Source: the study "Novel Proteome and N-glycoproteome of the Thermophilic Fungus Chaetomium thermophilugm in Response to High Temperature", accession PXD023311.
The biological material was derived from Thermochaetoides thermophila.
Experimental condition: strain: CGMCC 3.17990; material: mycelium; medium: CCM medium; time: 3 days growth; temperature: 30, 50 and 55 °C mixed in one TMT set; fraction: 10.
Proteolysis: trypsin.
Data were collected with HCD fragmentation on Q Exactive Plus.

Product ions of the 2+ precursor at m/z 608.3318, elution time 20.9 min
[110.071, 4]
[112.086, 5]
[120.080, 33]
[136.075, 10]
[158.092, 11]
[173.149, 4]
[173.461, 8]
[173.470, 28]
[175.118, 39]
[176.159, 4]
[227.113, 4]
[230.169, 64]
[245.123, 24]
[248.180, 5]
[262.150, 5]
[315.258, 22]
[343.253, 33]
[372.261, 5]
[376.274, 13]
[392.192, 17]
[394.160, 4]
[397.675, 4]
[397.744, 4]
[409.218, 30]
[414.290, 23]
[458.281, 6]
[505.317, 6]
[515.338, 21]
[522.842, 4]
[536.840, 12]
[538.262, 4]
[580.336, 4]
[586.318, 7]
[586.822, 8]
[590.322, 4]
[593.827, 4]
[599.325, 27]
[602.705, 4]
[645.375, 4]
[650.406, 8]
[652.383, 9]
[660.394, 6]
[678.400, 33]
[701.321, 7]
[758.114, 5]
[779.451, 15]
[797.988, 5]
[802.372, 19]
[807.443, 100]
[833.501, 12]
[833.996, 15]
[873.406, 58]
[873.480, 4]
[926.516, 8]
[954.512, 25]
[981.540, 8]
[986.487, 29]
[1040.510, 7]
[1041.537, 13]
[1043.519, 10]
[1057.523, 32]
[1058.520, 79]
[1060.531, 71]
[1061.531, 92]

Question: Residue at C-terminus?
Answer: That is arginine (R).

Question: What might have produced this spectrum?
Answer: [+229.1629]-LATYEFSR
P(correct): 99%

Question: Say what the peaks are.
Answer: [(112.086, "imm. R-NH3"), (120.080, "imm. F"), (136.075, "imm. Y"), (158.092, "y1-NH3"), (175.118, "y1"), (230.169, "whole tag"), (245.123, "y2-NH3"), (262.150, "y2"), (315.258, "a1"), (343.253, "b1"), (392.192, "y3-NH3"), (394.160, "int(TYE)"), (409.218, "y3"), (414.290, "b2"), (515.338, "b3"), (538.262, "y4"), (599.325, "parent-H2O++"), (650.406, "a4"), (660.394, "b4-H2O"), (678.400, "b4"), (701.321, "y5"), (779.451, "a5"), (802.372, "y6"), (807.443, "b5"), (873.406, "y7"), (926.516, "a6"), (954.512, "b6"), (1041.537, "b7")]

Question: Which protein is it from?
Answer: Calcium-transporting ATPase (CTHT_0054200, G0SBN4, Chaetomium thermophilum), residues 476 to 483.

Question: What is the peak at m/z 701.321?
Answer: The annotation at m/z 701.321 is y5, which stands for the last 5 residues (YEFSR), charge 1+.

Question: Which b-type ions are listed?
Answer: b1, b2, b3, b4, b5, b6 and b7.

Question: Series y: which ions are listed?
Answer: y1, y2, y3, y4, y5, y6 and y7.